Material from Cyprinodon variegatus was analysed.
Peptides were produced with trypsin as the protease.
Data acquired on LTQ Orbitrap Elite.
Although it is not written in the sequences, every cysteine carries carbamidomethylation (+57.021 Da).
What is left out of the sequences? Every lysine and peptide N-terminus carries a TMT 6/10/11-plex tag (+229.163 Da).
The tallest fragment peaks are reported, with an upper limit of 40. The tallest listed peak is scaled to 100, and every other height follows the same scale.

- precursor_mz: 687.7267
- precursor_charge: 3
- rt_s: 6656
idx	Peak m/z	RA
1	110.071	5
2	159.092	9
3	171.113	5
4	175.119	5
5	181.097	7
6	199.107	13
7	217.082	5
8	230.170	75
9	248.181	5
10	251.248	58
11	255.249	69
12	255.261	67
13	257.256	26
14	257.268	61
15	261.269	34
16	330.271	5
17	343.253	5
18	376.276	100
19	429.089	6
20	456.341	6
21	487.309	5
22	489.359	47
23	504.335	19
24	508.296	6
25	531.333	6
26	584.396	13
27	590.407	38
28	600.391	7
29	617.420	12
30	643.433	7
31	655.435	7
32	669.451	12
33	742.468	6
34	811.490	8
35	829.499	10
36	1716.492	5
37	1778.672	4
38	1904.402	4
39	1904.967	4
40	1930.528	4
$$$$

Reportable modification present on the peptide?
No, none to report.

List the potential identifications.
LLQASSAESEQALQK [99%]

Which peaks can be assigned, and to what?
230.170 [intact tag] | 343.253 [b1] | 376.276 [y1] | 456.341 [b2] | 487.309 [y2-NH3] | 504.335 [y2] | 584.396 [b3] | 600.391 [y3-NH3] | 617.420 [y3] | 655.435 [b4] | 742.468 [b5] | 811.490 [b6-H2O] | 829.499 [b6]

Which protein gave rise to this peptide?
Ribosome binding protein 1a (A0A3Q2ECP7), residues 564 to 578 (other genes whose proteins hold it: 1).

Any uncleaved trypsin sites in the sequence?
Zero.

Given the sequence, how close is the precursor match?
Using the theoretical m/z of 687.7246, one obtains an error of +3.1 ppm.

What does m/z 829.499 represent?
m/z 829.499 is assigned as b6, that is, the first 6 residues (LLQASS), charge 1+.